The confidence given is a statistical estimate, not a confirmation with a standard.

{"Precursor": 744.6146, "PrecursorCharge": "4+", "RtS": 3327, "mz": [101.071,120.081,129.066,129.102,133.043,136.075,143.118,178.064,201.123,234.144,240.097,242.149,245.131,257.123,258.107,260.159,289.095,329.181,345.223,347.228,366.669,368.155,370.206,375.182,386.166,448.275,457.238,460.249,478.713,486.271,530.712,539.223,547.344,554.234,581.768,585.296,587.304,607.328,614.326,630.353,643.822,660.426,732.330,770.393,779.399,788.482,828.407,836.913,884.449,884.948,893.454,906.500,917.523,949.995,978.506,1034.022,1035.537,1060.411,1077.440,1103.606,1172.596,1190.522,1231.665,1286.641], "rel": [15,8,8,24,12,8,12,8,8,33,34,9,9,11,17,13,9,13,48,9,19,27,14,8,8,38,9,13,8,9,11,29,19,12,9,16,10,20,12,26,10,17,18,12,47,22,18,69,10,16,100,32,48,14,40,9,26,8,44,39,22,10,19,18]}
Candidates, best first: {"KAEQQM[Oxidation]C[Carbamidomethyl]QGILDGTLNHEYLGIDGLR": "secure, 99%"}
Monoisotopic mass: 2974.4277 Da
Mass error: +0.5 ppm
Matched intensity: 66%
Backbone bonds with an ion: 16 of 25
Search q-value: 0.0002
From protein: Aspartate aminotransferase (LOC116291719, A0A6P8HQA5)
Position in protein: 57-82
Neutral mass: 2974.429 Da
Order taken from the database: K1-E3, C7-Q8, G13-L15, Y19-L20, G21-I22, G24-R26
Ion assignments:
mz,ion
101.071,immonium Q
133.043,immonium C(cam)
136.075,immonium Y
240.097,internal-EQ-H2O
257.123,internal-QQ
258.107,internal-EQ
289.095,internal-C[Carbamidomethyl]Q
329.181,b3
345.223,y3
366.669,b6++
368.155,internal-EQQ-H2O
386.166,internal-EQQ
457.238,b4
460.249,y4
530.712,b9-NH3++
539.223,b9++
585.296,b5
630.353,y6
643.822,y11++
732.330,b6
770.393,y14-H2O++
779.399,y14++
828.407,y15-NH3++
836.913,y15++
884.449,y16-H2O++
884.948,y16-NH3++
893.454,y16++
906.500,y8
949.995,y17++
978.506,y18++
1034.022,y19-NH3++
1035.537,y9
1060.411,b9-NH3
1077.440,b9
1172.596,y10
1190.522,b10
1286.641,y11

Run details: Species of origin: Actinia fragacea. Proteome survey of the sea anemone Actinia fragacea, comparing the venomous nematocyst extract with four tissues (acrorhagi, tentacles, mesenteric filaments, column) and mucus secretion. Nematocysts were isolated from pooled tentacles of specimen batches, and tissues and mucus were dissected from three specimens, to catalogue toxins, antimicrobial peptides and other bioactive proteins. Conditions of this sample: extract: SDT buffer protein extract, trypsin digest. Cleavage enzyme: trypsin. Acquisition instrument: Q Exactive HF.